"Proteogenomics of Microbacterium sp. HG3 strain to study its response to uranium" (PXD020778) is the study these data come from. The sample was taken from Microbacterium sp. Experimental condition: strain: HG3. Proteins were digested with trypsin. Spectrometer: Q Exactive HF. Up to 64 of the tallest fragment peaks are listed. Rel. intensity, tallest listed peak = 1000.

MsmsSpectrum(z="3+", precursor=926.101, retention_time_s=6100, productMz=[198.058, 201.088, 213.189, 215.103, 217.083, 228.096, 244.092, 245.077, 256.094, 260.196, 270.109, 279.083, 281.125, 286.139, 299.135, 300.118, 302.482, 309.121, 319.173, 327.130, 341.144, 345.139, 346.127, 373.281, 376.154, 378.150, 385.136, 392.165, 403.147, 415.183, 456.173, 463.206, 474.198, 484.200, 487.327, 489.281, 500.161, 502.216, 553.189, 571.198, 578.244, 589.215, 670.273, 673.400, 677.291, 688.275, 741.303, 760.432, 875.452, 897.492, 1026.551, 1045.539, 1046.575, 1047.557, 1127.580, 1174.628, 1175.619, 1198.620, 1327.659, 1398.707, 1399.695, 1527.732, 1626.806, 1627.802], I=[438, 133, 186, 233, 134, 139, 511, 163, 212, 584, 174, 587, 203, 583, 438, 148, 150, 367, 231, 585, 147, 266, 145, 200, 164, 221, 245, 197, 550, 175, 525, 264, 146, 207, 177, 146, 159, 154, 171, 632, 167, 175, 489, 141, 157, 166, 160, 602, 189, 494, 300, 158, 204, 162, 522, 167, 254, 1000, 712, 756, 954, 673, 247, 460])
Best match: ADGTEDVAIM(ox)MVEAEATEHSWNLIK
Confidence: 0.50
Lower-ranked matches: ADGTEDVAIMM(ox)VEAEATEHSWNLIK, probability 0.45
Neutral mass: 2775.281 Da
Explained peaks (top candidate):
* 1198.620 = y10
* 1398.707 = y12
* 1327.659 = y11
* 1527.732 = y13
* 571.198 = b6-H2O
* 760.432 = y6
* 279.083 = int M(ox)M
* 327.130 = b4-H2O
* 260.196 = y2
* 286.139 = int DVA
* 403.147 = int DGTE
* 456.173 = b5-H2O
* 1127.580 = y9
* 244.092 = b3
* 897.492 = y7
* 1627.802 = y14 iso1
* 345.139 = b4
* 463.206 = int AIM(ox)M
* 1626.806 = y14
* 215.103 = int DV
* 378.150 = int M(ox)MV
* 373.281 = y3
* 392.165 = int IM(ox)M
* 487.327 = y4
* 415.183 = int EDVA
* 688.275 = b7
* 245.077 = int ED
* 741.303 = b8-H2O
* 673.400 = y5
* 217.083 = int ED-CO
* 201.088 = int EA